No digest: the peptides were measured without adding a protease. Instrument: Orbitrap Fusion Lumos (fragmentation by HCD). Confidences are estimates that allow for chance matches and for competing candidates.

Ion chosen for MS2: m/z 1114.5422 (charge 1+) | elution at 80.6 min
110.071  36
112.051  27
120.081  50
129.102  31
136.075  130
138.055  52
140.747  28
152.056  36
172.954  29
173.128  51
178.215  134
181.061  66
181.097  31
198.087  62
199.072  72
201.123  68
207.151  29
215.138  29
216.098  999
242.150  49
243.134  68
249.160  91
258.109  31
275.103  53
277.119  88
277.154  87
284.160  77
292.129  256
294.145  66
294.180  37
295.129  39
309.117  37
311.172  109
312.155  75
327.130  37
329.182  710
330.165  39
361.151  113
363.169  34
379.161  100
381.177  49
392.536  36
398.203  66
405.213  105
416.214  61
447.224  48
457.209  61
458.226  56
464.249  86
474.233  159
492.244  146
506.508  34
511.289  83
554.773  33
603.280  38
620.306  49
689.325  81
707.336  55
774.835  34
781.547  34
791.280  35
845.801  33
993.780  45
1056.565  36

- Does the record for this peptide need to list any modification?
  No.

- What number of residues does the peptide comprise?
  It contains 9 residues.

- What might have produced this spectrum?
    SQIYQSIEF: 0.99

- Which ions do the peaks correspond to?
  295.129 (y2), 216.098 (b2), 329.182 (b3), 492.244 (b4), 620.306 (b5), 707.336 (b6), 277.119 (y2-H2O), 474.233 (b4-H2O), 603.280 (b5-NH3), 689.325 (b6-H2O), 464.249 (a4), 173.128 (internal-SI-CO), 201.123 (internal-SI), 215.138 (internal-IE-CO), 242.150 (internal-QI), 243.134 (internal-IE), 249.160 (internal-IY-CO), 277.154 (internal-IY), 292.129 (internal-YQ), 312.155 (internal-SIE-H2O), 330.165 (internal-SIE), 361.151 (internal-YQS-H2O), 379.161 (internal-YQS), 405.213 (internal-QIY), 458.226 (internal-QSIE), 120.081 (immonium F), 136.075 (immonium Y)

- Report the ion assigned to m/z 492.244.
  The peak at m/z 492.244 is the ion b4, which here means the first 4 residues (SQIY), charge 1+.

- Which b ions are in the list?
  b2, b3, b4, b5 and b6.